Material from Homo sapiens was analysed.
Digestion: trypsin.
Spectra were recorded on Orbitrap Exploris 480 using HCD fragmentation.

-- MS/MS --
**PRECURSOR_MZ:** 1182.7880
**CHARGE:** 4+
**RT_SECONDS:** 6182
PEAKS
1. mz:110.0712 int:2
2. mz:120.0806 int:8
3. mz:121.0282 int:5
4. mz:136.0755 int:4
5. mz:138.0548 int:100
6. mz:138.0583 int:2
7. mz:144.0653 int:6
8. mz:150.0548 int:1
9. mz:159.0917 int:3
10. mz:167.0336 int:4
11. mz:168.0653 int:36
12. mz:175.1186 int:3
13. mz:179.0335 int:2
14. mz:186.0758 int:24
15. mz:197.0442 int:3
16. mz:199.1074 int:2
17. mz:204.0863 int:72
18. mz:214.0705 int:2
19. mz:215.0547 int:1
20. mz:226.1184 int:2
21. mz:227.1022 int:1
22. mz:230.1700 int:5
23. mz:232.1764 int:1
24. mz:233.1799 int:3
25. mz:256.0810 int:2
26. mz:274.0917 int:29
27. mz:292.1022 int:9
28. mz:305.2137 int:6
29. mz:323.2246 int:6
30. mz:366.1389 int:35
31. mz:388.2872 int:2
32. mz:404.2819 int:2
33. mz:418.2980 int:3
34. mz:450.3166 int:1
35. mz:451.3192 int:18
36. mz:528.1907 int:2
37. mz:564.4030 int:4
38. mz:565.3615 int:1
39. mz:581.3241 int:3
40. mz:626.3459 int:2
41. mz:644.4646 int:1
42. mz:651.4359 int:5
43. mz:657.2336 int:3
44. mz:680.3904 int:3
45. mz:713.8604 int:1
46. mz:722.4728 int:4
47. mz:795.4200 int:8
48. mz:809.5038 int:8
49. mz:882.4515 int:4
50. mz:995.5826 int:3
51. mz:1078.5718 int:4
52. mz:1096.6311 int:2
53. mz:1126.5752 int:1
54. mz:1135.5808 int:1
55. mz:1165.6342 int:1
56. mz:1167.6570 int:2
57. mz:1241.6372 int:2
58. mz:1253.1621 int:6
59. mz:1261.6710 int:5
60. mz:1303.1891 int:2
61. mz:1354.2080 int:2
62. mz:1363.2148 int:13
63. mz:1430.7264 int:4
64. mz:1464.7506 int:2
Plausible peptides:
1. [+304.2071]-FEVDSPVYN[+2204.7724]ATWSASLK[+304.2071] picked at isotope +1 - 0.90
Modifications: a TMTpro tag on the N-terminus, an N-glycan of composition HexNAc4Hex5NeuAc2 on N9 and a TMTpro tag on K17 | Molecular formula: C188[13C]14H314N28[15N]4O95 | Calculated mass: 4726.1074 Da | Explained intensity: 84% | Backbone bonds with an ion: 14 of 16 | Species: Homo sapiens
Ions assigned: imm F 120.0806, imm Y 136.0755, HexNAc fragment 138.0548, HexNAc fragment 144.0653, imm W 159.0917, HexNAc-2H2O 168.0653, HexNAc-H2O 186.0758, HexNAc 204.0863, NeuAc-H2O 274.0917, NeuAc 292.1022, whole tag 305.2137, HexHexNAc 366.1389, y1 451.3192, Hex2HexNAc 528.1907, y2 564.4030, b2 581.3241, y3 651.4359, HexHexNAcNeuAc 657.2336, b3 680.3904, y4 722.4728, b4 795.4200, y5 809.5038, b5 882.4515, y6 995.5826, b7 1078.5718, y7 1096.6311, y8 1167.6570, b8 1241.6372, Y0^2 1261.6710, Y1^2 1363.2148, Y2^2 1464.7506